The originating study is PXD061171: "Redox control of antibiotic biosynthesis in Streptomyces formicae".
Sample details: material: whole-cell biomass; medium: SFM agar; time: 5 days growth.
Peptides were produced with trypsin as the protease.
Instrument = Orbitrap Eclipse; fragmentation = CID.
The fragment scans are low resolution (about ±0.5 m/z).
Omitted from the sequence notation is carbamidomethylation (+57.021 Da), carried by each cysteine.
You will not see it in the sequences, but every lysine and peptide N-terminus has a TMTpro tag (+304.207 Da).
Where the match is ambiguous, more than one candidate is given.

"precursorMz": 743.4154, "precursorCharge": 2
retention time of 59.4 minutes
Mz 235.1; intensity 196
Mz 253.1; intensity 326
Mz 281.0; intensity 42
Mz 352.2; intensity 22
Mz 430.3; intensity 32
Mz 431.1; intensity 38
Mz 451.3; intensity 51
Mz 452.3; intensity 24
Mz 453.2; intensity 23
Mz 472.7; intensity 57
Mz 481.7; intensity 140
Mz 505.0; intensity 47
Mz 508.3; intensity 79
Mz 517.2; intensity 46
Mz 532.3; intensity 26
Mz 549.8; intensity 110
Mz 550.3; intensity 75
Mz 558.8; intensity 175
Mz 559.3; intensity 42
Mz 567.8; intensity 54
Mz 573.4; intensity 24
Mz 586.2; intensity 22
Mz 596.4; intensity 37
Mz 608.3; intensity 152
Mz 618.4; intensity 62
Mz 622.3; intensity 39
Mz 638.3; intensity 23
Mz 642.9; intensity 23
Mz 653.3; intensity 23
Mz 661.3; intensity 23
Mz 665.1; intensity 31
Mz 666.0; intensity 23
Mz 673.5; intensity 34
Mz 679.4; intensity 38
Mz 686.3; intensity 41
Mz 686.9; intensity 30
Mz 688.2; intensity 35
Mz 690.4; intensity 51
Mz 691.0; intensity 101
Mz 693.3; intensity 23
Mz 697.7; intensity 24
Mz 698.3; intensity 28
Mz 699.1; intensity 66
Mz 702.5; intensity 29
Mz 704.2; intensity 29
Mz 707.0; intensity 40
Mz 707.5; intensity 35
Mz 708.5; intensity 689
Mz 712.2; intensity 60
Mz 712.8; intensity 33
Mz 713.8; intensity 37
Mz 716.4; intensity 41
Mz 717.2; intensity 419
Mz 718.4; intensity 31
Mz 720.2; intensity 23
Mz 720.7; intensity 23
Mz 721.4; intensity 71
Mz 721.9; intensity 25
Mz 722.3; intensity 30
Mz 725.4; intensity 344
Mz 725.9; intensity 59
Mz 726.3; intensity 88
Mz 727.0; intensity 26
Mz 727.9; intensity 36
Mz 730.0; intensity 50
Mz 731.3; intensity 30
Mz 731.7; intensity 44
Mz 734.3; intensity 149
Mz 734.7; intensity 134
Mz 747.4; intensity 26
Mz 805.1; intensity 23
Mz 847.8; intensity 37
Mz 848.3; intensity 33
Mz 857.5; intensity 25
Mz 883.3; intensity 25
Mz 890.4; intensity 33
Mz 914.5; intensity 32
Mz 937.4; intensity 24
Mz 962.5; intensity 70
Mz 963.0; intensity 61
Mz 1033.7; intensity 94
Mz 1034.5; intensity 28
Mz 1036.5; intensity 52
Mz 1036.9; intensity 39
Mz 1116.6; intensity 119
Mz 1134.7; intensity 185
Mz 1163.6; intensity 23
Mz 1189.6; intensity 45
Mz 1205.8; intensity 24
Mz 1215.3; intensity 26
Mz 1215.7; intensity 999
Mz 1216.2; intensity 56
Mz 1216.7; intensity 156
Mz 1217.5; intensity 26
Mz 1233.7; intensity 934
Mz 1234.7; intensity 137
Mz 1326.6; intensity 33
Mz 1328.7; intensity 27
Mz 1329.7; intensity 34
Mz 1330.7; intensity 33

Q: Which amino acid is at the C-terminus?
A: H, that is, histidine.

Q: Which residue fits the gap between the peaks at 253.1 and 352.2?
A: Difference 99.1, in line with valine (V) (residue mass 99.1).

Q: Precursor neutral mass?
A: The expression (m/z − 1.00728) × 2 evaluates to 1484.816 Da.

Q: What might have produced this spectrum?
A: TVLENTATVPH, probability 0.99

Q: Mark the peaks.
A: 235.1: y2-H2O, 253.1: y2, 352.2: y3, 618.4: b3, 721.4: y7-H2O, 734.3: precursor-H2O^2, 747.4: b4, 962.5: b6, 1033.7: b7, 1034.5: b7+i, 1116.6: b8-H2O, 1134.7: b8, 1215.7: b9-H2O, 1233.7: b9, 1234.7: b9+i

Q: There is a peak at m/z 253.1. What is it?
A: mz=253.1; ion=y2; description=the last 2 residues (PH), charge 1+

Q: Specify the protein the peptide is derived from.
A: ATP-binding cassette domain-containing protein (J4032_02605, A0ABY3WDA9), residues 92 to 102; the same sequence is also encoded elsewhere (other genes: 1).

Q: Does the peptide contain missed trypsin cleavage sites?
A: No site was missed.

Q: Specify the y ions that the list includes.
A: y2 and y3.